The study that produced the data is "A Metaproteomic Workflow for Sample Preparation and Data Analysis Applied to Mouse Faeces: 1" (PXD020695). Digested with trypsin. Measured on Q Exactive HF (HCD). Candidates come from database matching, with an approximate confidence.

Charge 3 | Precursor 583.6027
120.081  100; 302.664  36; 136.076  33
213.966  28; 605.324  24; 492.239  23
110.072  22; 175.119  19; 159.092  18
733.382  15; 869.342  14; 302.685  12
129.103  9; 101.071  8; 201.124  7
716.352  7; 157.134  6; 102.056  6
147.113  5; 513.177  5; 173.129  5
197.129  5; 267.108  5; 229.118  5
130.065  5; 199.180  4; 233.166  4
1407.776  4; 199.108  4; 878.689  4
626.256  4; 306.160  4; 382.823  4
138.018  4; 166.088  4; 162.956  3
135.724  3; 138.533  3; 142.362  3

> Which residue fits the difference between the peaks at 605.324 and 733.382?
Measured gap 128.058 versus residue mass 128.059: a match to glutamine (Q).

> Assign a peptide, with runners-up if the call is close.
DMEHLNEFQIWMR
Confidence: very high, 99%

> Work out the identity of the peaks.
[(101.071, "imm(Q)"), (102.056, "imm(E)"), (110.072, "imm(H)"), (120.081, "imm(F)"), (159.092, "imm(W)"), (175.119, "y1"), (267.108, "int EH"), (306.160, "y2"), (492.239, "y3"), (513.177, "b4"), (605.324, "y4"), (626.256, "b5"), (716.352, "y5-NH3"), (733.382, "y5"), (869.342, "b7")]